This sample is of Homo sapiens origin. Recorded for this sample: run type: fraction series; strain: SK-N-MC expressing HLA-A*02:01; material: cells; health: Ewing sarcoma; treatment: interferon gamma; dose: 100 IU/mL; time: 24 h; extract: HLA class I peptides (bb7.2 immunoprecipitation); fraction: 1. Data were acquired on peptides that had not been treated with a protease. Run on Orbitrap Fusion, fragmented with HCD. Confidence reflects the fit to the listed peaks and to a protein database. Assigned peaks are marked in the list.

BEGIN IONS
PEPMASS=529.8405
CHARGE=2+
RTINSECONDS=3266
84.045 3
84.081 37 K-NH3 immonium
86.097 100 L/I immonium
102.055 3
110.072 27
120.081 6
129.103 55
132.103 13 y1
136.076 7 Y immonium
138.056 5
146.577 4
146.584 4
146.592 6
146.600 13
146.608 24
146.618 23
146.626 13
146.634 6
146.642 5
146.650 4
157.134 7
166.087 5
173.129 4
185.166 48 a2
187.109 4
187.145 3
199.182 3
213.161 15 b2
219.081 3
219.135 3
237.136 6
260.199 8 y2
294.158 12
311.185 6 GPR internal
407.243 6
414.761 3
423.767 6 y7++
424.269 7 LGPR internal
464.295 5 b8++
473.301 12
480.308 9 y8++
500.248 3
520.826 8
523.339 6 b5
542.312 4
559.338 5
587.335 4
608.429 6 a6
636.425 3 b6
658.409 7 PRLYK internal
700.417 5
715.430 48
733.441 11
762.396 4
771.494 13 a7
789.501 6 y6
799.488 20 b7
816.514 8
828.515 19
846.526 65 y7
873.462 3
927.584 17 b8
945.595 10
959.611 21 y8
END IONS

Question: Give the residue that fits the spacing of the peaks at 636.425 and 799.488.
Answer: Taking the difference yields 163.063, in agreement with tyrosine (Y), residue mass 163.063.

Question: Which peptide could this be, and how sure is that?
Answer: VLGPRLYKI 99%

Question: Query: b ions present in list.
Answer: b2, b5, b6, b7 and b8.

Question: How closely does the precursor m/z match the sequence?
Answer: The computed m/z is 529.8397; the error is therefore +1.6 ppm.